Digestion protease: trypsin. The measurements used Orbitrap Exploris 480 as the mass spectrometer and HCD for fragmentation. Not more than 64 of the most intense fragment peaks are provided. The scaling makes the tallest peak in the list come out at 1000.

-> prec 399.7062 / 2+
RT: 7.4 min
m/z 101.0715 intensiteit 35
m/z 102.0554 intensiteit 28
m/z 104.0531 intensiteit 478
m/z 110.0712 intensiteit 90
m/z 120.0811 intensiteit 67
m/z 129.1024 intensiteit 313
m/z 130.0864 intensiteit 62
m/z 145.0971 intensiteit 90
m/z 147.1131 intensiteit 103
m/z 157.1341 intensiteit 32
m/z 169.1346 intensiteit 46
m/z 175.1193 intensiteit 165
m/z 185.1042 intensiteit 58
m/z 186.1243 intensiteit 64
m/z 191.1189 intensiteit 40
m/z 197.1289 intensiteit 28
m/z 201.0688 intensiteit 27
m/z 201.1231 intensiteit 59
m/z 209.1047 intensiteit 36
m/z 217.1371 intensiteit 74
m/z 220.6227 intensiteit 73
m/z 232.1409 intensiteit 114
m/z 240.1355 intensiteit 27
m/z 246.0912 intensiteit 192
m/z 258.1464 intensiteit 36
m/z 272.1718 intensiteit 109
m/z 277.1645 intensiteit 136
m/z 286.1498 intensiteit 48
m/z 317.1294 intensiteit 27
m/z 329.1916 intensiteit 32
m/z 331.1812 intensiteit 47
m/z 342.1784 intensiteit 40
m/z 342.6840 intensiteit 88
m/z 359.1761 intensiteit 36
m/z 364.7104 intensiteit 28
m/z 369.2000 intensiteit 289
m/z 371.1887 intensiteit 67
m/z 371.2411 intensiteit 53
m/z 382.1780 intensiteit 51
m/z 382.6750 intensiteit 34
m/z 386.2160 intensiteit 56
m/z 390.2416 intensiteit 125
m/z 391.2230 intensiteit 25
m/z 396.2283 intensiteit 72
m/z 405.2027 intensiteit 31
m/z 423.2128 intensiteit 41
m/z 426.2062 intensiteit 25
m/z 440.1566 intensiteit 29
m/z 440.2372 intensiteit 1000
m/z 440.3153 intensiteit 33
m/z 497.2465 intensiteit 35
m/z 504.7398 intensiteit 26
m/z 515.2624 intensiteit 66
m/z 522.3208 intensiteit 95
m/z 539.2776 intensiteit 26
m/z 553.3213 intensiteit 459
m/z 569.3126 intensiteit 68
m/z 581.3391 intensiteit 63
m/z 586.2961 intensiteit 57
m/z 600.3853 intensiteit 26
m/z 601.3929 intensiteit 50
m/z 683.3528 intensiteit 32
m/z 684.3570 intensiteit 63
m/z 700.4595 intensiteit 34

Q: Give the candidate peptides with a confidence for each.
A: GGMIAHGR
Reliability: 99%

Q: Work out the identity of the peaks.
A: Imm-M at 104.0531; Imm-H at 110.0712; y1 at 175.1193; internal AH at 209.1047; y4(2+) at 220.6227; y2 at 232.1409; b3 at 246.0912; y5(2+) at 277.1645; a4 at 331.1812; y6(2+) at 342.6840; b4 at 359.1761; y3 at 369.2000; y4-NH3 at 423.2128; y4 at 440.2372; y5 at 553.3213; y6 at 684.3570

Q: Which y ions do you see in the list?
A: y1, y2, y3, y4, y5 and y6.

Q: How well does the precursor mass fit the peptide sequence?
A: Error in ppm: +1.5 (calculated m/z 399.7056).

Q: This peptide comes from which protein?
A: 4-phosphopantoate--beta-alanine ligase (MMP1306, Q6LXP3, Methanococcus maripaludis), residues 31 to 38.